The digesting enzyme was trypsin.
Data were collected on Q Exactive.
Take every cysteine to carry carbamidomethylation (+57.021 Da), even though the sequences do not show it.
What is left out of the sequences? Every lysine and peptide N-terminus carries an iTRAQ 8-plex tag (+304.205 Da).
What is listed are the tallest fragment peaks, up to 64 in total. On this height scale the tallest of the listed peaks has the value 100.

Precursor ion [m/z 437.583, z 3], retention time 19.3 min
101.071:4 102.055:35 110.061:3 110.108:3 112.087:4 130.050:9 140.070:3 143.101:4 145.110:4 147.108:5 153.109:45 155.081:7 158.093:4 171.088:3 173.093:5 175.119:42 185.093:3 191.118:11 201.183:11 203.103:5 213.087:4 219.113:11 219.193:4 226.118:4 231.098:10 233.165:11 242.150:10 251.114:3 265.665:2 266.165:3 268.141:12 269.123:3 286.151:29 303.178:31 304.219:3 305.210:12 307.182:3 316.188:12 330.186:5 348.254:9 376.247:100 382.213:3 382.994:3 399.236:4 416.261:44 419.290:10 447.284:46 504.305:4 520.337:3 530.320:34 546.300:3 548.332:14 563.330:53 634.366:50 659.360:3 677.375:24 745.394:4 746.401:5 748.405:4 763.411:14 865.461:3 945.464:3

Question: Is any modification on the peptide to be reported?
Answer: The answer is no.

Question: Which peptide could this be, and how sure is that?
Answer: AATEAFIQR (0.99)

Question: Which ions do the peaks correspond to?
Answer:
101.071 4 imm. Q
102.055 35 imm. E
110.061 3 unknown
110.108 3 unknown
112.087 4 imm. R-NH3
130.050 9 unknown
140.070 3 unknown
143.101 4 unknown
145.110 4 unknown
147.108 5 unknown
153.109 45 unknown
155.081 7 internal AT-H2O
158.093 4 y1-NH3
171.088 3 unknown
173.093 5 internal AT
175.119 42 y1
185.093 3 unknown
191.118 11 internal AF-CO
201.183 11 unknown
203.103 5 internal TE-CO
213.087 4 internal TE-H2O
219.113 11 internal AF
219.193 4 unknown
226.118 4 unknown
231.098 10 internal TE
233.165 11 unknown
242.150 10 internal IQ
251.114 3 unknown
265.665 2 unknown
266.165 3 unknown
268.141 12 unknown
269.123 3 unknown
286.151 29 y2-NH3
303.178 31 y2
304.219 3 unknown
305.210 12 intact tag
307.182 3 unknown
316.188 12 unknown
330.186 5 unknown
348.254 9 a1
376.247 100 b1
382.213 3 y6 2+
382.994 3 unknown
399.236 4 y3-NH3
416.261 44 y3
419.290 10 a2
447.284 46 b2
504.305 4 unknown
520.337 3 a3
530.320 34 b3-H2O
546.300 3 y4-NH3
548.332 14 b3
563.330 53 y4
634.366 50 y5
659.360 3 b4-H2O
677.375 24 b4
745.394 4 y6-H2O
746.401 5 unknown
748.405 4 b5
763.411 14 y6
865.461 3 unknown
945.464 3 unknown

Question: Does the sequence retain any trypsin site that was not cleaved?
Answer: The peptide contains none.